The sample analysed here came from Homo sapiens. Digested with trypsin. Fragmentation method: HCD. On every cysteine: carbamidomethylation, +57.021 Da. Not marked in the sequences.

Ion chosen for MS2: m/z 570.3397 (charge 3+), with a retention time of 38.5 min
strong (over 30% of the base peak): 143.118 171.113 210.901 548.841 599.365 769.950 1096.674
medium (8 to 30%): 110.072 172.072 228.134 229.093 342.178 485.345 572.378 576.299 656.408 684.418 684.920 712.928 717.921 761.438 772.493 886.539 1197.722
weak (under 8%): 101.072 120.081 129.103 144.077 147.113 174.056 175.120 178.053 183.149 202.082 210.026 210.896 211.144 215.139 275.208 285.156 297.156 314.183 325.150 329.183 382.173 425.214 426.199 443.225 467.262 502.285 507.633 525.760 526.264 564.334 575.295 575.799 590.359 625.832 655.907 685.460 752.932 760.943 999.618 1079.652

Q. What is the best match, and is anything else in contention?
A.
- GLNGGITPLNSISPLKK	secure, 99%

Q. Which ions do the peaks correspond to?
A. y1-H2O at 129.103, a2 at 143.118, NG-CO internal at 144.077, y1 at 147.113, b2 at 171.113, NG internal at 172.072, PL-CO internal at 183.149, NS internal at 202.082, PL internal at 211.144, IT internal at 215.139, LN internal at 228.134, NGG internal at 229.093, y2 at 275.208, b3 at 285.156, a4 at 314.183, b4-NH3 at 325.150, GGIT internal at 329.183, b4 at 342.178, b5-NH3 at 382.173, y4 at 485.345, y10++ at 548.841, parent-H2O+++ at 564.334, y5 at 572.378, y11-H2O++ at 590.359, y11++ at 599.365, y12++ at 655.907, y13++ at 684.418, y13++ isotope at 684.920, y6 at 685.460, y14++ at 712.928, y15-H2O++ at 760.943, y15-NH3++ at 761.438, y15++ at 769.950, y7 at 772.493, y8 at 886.539, y9 at 999.618, y10-NH3 at 1079.652, y10 at 1096.674, y11 at 1197.722

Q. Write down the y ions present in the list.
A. y1, y2, y4, y5, y6, y7, y8, y9, y10, y11, y12, y13, y14 and y15.

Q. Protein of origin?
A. Cytoplasmic polyadenylation element-binding protein 4 (CPEB4, Q17RY0), residues 320 to 336.